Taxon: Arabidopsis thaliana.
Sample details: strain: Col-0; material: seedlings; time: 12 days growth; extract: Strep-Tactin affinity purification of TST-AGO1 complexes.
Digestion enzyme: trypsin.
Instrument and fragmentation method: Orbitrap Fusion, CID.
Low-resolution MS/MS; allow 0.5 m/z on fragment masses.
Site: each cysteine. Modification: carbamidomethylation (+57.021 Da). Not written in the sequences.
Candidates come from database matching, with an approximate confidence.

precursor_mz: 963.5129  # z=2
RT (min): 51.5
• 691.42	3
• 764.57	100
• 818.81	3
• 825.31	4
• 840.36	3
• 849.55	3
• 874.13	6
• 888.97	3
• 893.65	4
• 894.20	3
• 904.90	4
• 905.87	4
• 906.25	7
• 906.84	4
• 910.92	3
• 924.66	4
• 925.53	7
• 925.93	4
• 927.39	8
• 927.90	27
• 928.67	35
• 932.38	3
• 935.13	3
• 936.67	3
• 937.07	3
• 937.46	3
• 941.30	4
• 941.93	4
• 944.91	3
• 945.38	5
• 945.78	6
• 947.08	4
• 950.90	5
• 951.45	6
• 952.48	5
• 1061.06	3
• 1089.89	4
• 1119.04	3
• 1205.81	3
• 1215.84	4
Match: LGIDPPKGVLCYGPPGTGK
Conf.: 0.55
Observed mass: 1925.011 Da
Marked peaks: 764.57 y(15)++